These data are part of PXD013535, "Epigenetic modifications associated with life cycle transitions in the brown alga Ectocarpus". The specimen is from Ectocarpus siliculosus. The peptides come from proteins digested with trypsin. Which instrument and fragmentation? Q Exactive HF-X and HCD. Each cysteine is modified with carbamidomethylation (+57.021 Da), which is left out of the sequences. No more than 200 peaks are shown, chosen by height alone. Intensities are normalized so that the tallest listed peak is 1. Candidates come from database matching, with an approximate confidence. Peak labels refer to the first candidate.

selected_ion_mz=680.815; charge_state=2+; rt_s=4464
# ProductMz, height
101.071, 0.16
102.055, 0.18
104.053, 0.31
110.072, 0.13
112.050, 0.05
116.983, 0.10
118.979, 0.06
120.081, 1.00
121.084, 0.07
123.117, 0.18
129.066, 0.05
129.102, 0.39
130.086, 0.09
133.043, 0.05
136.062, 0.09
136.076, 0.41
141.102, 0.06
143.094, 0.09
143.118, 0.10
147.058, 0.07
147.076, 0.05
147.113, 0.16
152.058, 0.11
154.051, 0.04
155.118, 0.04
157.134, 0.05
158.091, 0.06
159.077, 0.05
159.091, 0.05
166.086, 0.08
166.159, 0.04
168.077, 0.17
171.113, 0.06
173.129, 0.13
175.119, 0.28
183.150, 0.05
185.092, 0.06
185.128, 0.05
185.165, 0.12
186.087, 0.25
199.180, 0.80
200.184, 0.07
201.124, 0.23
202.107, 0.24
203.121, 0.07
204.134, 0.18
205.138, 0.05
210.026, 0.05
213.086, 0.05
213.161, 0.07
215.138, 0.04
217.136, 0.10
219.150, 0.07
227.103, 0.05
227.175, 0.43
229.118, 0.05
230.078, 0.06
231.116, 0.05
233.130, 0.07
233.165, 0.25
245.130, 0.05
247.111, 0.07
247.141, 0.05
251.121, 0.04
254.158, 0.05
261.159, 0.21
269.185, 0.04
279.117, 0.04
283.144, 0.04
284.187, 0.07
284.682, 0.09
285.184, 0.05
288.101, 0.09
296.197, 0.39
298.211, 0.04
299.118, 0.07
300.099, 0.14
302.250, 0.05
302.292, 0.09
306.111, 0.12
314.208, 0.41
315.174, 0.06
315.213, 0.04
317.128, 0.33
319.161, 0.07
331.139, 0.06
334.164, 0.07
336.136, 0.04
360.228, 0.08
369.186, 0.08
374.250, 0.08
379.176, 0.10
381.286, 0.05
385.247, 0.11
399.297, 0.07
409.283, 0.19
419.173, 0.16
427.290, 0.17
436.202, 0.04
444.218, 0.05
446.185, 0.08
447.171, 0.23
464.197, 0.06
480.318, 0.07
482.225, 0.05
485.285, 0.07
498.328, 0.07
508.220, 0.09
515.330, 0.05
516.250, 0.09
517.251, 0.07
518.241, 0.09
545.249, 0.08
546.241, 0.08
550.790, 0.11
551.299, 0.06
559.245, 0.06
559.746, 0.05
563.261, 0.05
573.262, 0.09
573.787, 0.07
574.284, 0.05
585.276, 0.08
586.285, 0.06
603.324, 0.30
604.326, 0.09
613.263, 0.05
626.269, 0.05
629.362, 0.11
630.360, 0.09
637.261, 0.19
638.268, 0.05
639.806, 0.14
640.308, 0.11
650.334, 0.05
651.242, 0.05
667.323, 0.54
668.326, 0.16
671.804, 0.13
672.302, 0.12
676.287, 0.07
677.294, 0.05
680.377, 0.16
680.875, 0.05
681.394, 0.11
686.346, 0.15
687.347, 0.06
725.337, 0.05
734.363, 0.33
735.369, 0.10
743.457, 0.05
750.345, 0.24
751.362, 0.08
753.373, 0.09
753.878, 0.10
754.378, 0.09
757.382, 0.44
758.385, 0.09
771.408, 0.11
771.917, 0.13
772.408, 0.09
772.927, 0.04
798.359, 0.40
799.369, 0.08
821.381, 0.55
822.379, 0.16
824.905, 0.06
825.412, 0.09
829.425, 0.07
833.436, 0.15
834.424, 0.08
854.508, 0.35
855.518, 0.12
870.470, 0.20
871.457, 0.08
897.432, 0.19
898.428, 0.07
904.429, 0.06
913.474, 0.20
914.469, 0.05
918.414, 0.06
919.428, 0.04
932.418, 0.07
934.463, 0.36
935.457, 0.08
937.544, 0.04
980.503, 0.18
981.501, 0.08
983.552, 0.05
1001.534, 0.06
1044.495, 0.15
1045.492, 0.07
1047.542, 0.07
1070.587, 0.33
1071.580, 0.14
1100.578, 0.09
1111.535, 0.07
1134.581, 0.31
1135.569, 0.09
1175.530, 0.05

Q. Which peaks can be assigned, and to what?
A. y1 at 175.119 | y5 at 667.323 | y5^2+ at 334.164 | y6 at 798.359 | y7 at 897.432 | y8 at 1044.495 | b2 at 186.087 | b3 at 317.128 | b4 at 464.197 | b5 at 563.261 | y5-CH4SO at 603.324 | y6-CH4SO at 734.363 | y7-CH4SO at 833.436 | y8-CH4SO at 980.503 | y9-CH4SO at 1111.535 | b2-H2O at 168.077 | b3-H2O at 299.118 | b3-NH3 at 300.099 | b4-H2O at 446.185 | b4-NH3 at 447.171 | b5-H2O at 545.249 | b5-NH3 at 546.241 | a1 at 101.071 | a2 at 158.091 | a4 at 436.202 | prec-H2O^2+ at 671.804 | int GMF at 336.136 | Imm-M at 104.053 | Imm-F at 120.081 | Imm-F isotope at 121.084 | y5-CH4SO isotope at 604.326 | y5 isotope at 668.326 | prec-H2O^2+ isotope at 672.302 | y6-CH4SO isotope at 735.369 | y6 isotope at 799.369 | y7 isotope at 898.428 | y8-CH4SO isotope at 981.501 | y8 isotope at 1045.492

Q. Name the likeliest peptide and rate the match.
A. QGMFVMPFM(ox)TR (very strong)
Probable second peptide in the scan: LISLIAIEEGM(ox)R [z=2] - b2 at 227.175 | b3 at 314.208 | y3 at 379.176 | b4 at 427.290 | y4 at 508.220 | y5 at 637.261 | y6 at 750.345 | y7 at 821.381 | y8 at 934.463 | y10 at 1134.581